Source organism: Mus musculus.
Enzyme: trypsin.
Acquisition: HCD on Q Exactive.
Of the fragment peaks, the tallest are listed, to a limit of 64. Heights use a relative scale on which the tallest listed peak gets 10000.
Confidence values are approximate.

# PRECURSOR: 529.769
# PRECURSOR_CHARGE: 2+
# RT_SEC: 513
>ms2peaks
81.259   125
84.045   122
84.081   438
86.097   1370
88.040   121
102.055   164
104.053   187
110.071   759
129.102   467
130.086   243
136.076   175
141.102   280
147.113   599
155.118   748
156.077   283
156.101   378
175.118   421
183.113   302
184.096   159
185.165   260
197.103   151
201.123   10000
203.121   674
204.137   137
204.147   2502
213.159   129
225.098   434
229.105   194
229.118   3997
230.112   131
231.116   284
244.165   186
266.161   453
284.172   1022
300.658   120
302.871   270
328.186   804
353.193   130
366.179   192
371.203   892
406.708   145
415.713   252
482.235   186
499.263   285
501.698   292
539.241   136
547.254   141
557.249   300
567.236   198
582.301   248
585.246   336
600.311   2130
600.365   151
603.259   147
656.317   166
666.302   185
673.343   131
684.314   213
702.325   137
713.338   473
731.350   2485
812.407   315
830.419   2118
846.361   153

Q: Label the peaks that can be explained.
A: 147.113 -> y1 +K, 284.172 -> y2 +H, 371.203 -> y3 +S, 499.263 -> y4 +Q, 600.311 -> y5 +T, 300.658 -> y5++, 731.350 -> y6 +M, 366.179 -> y6++, 830.419 -> y7 +V, 415.713 -> y7++, 229.118 -> b2 +DI, 328.186 -> b3 +V, 129.102 -> y1-H2O, 130.086 -> y1-NH3, 266.161 -> y2-H2O, 353.193 -> y3-H2O, 482.235 -> y4-NH3, 582.301 -> y5-H2O, 713.338 -> y6-H2O, 812.407 -> y7-H2O, 406.708 -> y7-H2O++, 88.040 -> a1, 201.123 -> a2, 185.165 -> IV-CO internal, 197.103 -> SH-CO internal, 203.121 -> VM-CO internal, 213.159 -> IV internal, 225.098 -> SH internal, 230.112 -> TQ internal, 231.116 -> VM internal, 84.045 -> imm. Q-NH3, 84.081 -> imm. K-NH3, 86.097 -> imm. L/I, 104.053 -> imm. M, 110.071 -> imm. H

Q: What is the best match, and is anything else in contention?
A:
- DIVMTQSHK 0.99

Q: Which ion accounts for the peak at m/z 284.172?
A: The peak at m/z 284.172 is assigned to y2, which represents the last 2 residues (HK), charge 1+.

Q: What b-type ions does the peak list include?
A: b2 and b3.

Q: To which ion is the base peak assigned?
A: The signal at m/z 201.123 corresponds to a2, namely the first 2 residues (DI), charge 1+, minus CO.

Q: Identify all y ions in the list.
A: y1, y2, y3, y4, y5, y6 and y7.